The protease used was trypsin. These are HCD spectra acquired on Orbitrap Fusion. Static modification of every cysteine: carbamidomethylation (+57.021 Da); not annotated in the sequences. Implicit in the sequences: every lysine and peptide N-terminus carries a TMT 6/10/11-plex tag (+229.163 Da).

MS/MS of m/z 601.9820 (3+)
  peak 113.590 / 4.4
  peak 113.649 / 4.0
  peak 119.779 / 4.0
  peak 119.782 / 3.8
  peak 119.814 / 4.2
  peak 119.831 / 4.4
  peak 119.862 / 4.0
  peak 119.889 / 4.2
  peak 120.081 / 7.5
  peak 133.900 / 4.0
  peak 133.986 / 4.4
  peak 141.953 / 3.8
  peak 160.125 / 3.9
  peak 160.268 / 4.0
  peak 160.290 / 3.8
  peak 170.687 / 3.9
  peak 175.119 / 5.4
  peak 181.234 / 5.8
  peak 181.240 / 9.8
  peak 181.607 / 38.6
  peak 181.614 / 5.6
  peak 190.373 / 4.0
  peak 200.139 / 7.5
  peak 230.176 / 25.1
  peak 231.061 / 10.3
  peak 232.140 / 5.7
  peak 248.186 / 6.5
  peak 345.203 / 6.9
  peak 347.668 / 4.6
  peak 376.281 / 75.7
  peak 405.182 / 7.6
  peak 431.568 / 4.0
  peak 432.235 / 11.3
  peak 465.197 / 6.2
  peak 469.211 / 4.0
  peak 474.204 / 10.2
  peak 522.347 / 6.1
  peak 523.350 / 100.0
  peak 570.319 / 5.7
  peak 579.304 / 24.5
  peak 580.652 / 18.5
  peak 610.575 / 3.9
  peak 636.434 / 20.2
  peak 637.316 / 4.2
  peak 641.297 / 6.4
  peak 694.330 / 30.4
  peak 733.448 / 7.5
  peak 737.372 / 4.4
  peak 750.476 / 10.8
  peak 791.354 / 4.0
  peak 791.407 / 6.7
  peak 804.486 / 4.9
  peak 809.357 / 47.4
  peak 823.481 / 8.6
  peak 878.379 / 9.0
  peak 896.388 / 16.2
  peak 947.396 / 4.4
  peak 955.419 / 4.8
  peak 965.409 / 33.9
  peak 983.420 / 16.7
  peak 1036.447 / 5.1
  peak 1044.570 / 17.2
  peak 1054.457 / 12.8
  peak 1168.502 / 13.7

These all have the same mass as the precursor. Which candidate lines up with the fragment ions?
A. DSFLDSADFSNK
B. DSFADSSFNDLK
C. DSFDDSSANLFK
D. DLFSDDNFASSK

Answer: C

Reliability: confident, 99%
Annotation:
mz,ion
376.281,y1
523.350,y2
636.434,y3
750.476,y4
345.203,b1
432.235,b2
579.304,b3
694.330,b4
809.357,b5
896.388,b6
983.420,b7
1054.457,b8
1168.502,b9
733.448,y4-NH3
804.486,y5-NH3
791.354,b5-H2O
878.379,b6-H2O
965.409,b7-H2O
1036.447,b8-H2O
231.061,internal DD
120.081,imm(F)